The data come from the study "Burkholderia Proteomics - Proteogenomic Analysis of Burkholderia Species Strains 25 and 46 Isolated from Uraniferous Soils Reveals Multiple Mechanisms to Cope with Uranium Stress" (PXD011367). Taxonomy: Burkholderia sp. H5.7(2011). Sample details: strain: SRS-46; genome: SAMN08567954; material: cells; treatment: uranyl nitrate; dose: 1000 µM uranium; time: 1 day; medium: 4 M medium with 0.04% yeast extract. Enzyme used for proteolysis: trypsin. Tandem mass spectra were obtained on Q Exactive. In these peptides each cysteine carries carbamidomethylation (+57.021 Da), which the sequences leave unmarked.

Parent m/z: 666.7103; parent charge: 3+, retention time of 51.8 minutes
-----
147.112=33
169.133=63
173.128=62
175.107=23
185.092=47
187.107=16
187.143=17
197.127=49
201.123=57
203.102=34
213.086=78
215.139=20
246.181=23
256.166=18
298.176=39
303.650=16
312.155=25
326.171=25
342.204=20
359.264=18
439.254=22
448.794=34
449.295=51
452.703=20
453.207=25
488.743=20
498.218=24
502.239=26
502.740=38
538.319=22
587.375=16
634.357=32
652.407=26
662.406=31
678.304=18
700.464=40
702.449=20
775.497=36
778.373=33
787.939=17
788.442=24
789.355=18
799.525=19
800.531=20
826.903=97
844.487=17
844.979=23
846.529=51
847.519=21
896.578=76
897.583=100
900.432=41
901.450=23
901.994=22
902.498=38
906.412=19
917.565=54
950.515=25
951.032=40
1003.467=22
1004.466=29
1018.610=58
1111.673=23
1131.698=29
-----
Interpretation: VPDIGDYKDVPVIEVLVK
Estimated confidence: 99%
Alternative assignments: none in contention
Calculated mass: 1997.1085 Da
Precursor error: +0.3 ppm
Matched intensity: 26%
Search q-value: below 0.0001
Residues the ladder does not order: V1-P2, I4-D9, E14-V15
Assignments: 147.112: y1, 169.133: a2, 197.127: b2, 246.181: y2, 312.155: b3, 326.171: internal PDI, 342.204: internal VIE, 359.264: y3, 439.254: internal PVIE, 448.794: y8^2+, 498.218: internal PDIGD, 502.239: b9^2+, 538.319: internal PVIEV, 587.375: y5, 700.464: y6, 799.525: y7, 896.578: y8, 1003.467: b9
Probable second peptide in the scan: TTLTAAITTVLTK (2+), giving 203.102: b2, 662.406: y6, 846.529: y8, 917.565: y9, 1018.610: y10, 1131.698: y11